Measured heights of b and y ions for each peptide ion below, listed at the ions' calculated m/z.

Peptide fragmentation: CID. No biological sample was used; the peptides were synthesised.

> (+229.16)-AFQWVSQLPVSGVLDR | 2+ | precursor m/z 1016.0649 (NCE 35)
301.2073 6 b1
403.2299 2 y3
421.7402 2 y8++
448.2757 20 b2
502.2984 1 y4
559.3198 8 y5
576.3343 43 b3
646.3519 12 y6
745.4203 3 y7
762.4136 49 b4
842.4730 100 y8
861.4821 59 b5
948.5141 18 b6
955.5571 32 y9
1076.5726 42 b7
1083.6157 12 y10
1170.6477 84 y11
1189.6567 71 b8
1269.7162 41 y12
1286.7095 2 b9
1385.7778 9 b10
1455.7954 34 y13
1472.8099 4 b11
1583.8540 11 y14
1628.8998 3 b13
1730.9225 14 y15
1741.9839 2 b14
1857.0107 22 b15

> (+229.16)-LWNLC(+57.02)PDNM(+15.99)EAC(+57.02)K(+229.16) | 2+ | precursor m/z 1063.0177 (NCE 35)
529.3336 14 b2
607.3435 29 y3
643.3765 43 b3
756.4606 57 b4
916.4912 100 b5
997.4644 57 y6
1128.5709 86 b7
1209.5441 71 y8
1369.5748 29 y9
1596.7018 14 y11

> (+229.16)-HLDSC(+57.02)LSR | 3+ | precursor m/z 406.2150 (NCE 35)
175.1190 7 y1
184.1182 4 b1++
240.6602 7 b2++
262.1510 25 y2
268.1365 6 y4++
298.1737 100 b3++
311.6525 8 y5++
341.6897 27 b4++
367.2291 67 b1
369.1660 4 y6++
375.2350 44 y3
421.7050 16 b5++
425.7080 5 y7++
478.2471 2 b6++
480.3132 13 b2
521.7631 4 b7++
535.2657 22 y4
595.3401 11 b3
622.2977 49 y5
682.3721 5 b4
737.3246 16 y6
842.4028 2 b5

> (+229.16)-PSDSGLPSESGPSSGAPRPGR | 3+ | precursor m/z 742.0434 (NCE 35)
291.6772 6 y5++
327.2230 5 b1
329.1932 19 y3
355.7065 4 y7++
399.2225 5 y8++
414.2550 4 b2
442.7385 1 y9++
491.2649 18 y10++
519.7756 15 y11++
529.2819 78 b3
563.2916 62 y12++
582.3470 8 y5
616.3140 5 b4
627.8129 6 y13++
653.3842 4 y6
673.3354 18 b5
710.4056 14 y7
719.8553 32 y15++
776.3973 4 y16++
786.4195 73 b6
797.4377 6 y8
804.9081 7 y17++
848.4241 100 y18++
883.4723 2 b7
884.4697 2 y9
905.9376 7 y19++
948.4684 47 b18++
949.4536 14 y20++
970.5043 7 b8
981.5225 7 y10
996.9949 2 b19++
1025.5056 26 b20++
1038.5439 4 y11
1099.5469 28 b9
1125.5759 5 y12
1186.5789 7 b10
1243.6003 12 b11
1438.7034 1 y15
1642.7758 2 b16

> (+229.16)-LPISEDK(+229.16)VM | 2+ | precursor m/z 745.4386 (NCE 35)
343.2543 36 b1
440.3070 1 b2
525.7888 2 y7++
553.3911 4 b3
574.3151 4 y8++
606.3846 36 y3
621.3789 12 b7++
640.4232 3 b4
670.9131 31 b8++
721.4116 7 y4
769.4657 4 b5
850.4542 3 y5
884.4927 31 b6
937.4862 12 y6
1050.5703 3 y7
1147.6230 100 y8

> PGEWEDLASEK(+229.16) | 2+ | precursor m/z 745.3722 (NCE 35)
284.1241 13 b3
376.2757 32 y1
470.2034 14 b4
505.3183 30 y2
592.3503 100 y3
599.2460 36 b5
663.3875 97 y4
668.3351 13 y9++
696.8459 9 y10++
714.2729 52 b6
776.4716 50 y5
827.3570 13 b7
891.4985 53 y6
898.3941 24 b8
985.4261 6 b9
1020.5411 30 y7
1114.4688 11 b10
1206.6204 13 y8
1335.6630 4 y9

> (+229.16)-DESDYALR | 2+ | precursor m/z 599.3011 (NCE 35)
175.1190 3 y1
288.2030 1 y2
345.1971 10 b1
359.2401 3 y3
427.2061 1 y7++
474.2397 9 b2
522.3035 94 y4
561.2718 6 b3
637.3304 2 y5
676.2987 100 b4
724.3624 8 y6
839.3621 11 b5
853.4050 9 y7
910.3992 23 b6
1023.4832 17 b7

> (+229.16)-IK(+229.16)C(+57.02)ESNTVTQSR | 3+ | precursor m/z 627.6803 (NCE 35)
262.1510 3 y2
343.2543 16 b1
350.7597 16 b2++
390.2096 3 y3
430.7751 23 b3++
446.7278 3 y8++
491.2572 26 y4
495.2964 55 b4++
511.2491 3 y9++
538.8124 39 b5++
590.3256 26 y5
591.2644 58 y10++
595.8338 77 b6++
646.3577 97 b7++
691.3734 26 y6
695.8918 65 b8++
700.5121 3 b2
746.4157 32 b9++
769.8934 100 y11++
805.4163 23 y7
810.4450 32 b10++
853.9610 74 b11++
892.4483 48 y8
1021.4909 10 y9
1181.5215 10 y10

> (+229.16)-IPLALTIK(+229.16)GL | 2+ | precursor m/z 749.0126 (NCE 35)
343.2543 35 b1
546.3813 9 y3
553.3911 3 b3
577.8892 4 y9++
624.4282 5 b4
654.9546 18 b8++
659.4653 5 y4
683.4653 6 b9++
737.5123 4 b5
760.5130 8 y5
838.5599 3 b6
873.5970 7 y6
944.6342 6 y7
951.6440 2 b7
1057.7183 2 y8
1154.7710 100 y9

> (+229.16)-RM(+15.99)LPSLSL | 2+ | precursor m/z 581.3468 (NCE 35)
219.1339 22 y2
332.2180 4 y3
372.2254 4 b4++
386.2713 11 b1
415.7414 31 b5++
419.2500 1 y4
472.2834 64 b6++
515.7995 67 b7++
516.3028 100 y5
533.3067 6 b2
629.3868 35 y6
646.3908 27 b3
743.4435 1 b4
830.4756 9 b5
943.5596 22 b6
1030.5917 2 b7

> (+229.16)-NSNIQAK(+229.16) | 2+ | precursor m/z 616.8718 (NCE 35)
344.2131 45 b1
344.7314 3 y4++
376.2757 86 y1
431.2452 45 b2
445.2689 7 y6++
447.3128 72 y2
545.2881 68 b3
575.3714 100 y3
658.3721 55 b4
688.4555 46 y4
786.4307 75 b5
802.4984 45 y5
857.4678 49 b6
889.5305 69 y6